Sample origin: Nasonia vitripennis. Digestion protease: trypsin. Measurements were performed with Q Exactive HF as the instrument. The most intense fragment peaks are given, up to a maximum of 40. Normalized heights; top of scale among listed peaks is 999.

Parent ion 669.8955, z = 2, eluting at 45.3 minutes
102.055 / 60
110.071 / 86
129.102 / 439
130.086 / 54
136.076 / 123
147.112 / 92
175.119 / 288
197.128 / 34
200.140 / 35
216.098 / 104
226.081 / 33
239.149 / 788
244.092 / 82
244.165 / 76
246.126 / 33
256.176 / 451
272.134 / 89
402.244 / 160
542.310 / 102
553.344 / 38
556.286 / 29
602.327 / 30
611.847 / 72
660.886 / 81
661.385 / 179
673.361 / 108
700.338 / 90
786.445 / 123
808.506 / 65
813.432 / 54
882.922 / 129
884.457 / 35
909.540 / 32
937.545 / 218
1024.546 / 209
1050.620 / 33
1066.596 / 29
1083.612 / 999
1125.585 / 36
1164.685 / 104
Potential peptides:
1) VRPSIIAAELNR: secure
Modifications: none | Molecular formula: C58H103N19O17 | Calculated mass: 1337.7779 Da | Precursor mass error: -1.1 ppm | Intensity explained: 67%
Annotated peaks:
102.055: E immonium
175.119: y1
239.149: b2-NH3
256.176: b2
272.134: y2-NH3
402.244: y3
542.310: y10++
553.344: b5
602.327: y5
611.847: y11-NH3++
660.886: precursor-H2O++
661.385: precursor-NH3++
673.361: y6
786.445: y7
808.506: b8
937.545: b9
1050.620: b10
1066.596: y10-NH3
1083.612: y10